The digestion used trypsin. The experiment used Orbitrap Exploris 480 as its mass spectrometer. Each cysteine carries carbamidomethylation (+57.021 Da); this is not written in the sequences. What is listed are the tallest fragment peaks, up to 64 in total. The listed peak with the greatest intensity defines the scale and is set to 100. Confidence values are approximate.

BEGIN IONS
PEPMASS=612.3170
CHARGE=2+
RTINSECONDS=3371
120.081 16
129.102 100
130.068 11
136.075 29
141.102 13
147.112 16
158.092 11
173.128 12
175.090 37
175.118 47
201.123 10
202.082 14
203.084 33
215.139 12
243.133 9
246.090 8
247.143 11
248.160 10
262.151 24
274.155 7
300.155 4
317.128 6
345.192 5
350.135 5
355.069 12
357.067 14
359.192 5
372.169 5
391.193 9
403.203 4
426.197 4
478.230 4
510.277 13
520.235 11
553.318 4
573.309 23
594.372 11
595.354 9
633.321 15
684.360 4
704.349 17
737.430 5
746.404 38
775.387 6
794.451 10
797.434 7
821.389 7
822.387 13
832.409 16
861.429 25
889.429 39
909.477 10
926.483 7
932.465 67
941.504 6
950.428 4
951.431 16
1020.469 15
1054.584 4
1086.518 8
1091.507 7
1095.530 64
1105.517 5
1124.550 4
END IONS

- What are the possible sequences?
  KYADLLEESR (99%)

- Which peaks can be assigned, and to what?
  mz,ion
932.465,y8
1095.530,y9
175.118,y1
746.404,y6
136.075,Imm-Y
861.429,y7
262.151,y2
633.321,y5
158.092,y1-17
520.235,y4
391.193,y3
274.155,b2-18
350.135,int. YAD
345.192,b3-18
300.155,int. ADL
478.230,b4